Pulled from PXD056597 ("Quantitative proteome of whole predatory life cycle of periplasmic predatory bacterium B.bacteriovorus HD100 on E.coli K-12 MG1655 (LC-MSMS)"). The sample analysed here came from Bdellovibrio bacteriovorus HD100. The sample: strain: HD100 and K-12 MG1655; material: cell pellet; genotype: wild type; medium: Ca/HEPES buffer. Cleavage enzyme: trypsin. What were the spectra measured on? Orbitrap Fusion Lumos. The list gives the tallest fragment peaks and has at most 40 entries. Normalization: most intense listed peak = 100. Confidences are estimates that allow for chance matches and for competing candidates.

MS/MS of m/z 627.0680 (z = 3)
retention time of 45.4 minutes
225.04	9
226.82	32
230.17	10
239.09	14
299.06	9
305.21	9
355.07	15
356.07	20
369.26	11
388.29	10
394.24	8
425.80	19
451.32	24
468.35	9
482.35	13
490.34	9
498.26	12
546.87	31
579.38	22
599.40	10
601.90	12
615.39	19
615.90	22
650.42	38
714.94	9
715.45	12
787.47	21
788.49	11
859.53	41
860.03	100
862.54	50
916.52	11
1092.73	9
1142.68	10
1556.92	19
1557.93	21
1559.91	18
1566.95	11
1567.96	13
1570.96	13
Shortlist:
#1 (tmtpro)-K(tmtpro)LIEHAQK(tmtpro) | secure, 99%
Modified residues: a TMTpro tag on the N-terminus, a TMTpro tag on K1 and a TMTpro tag on K8
Chemical formula: C67[13C]21H150N16[15N]6O21
Calculated monoisotopic mass: 1878.1873 Da
Mass error: -2.7 ppm
Explained intensity: 38%
Cleavages seen: 7 of 7
Protein match: Methionine--tRNA ligase (metG, Q6MMA3)
Organism: Bdellovibrio bacteriovorus
Observed mass: 1878.182 Da
Stretches of unproven order: none
Matched peaks:
* 451.32 = y1
* 579.38 = y2
* 650.42 = y3
* 787.47 = y4
* 394.24 = y4++
* 916.52 = y5
* 1142.68 = y7
* 369.26 = b1++
* 425.80 = b2++
* 482.35 = b3++
* 1092.73 = b4
* 546.87 = b4++
* 615.39 = b5++
* 714.94 = b7++
* 305.21 = cleaved tag
* 615.90 = b5++ isotope
* 715.45 = b7++ isotope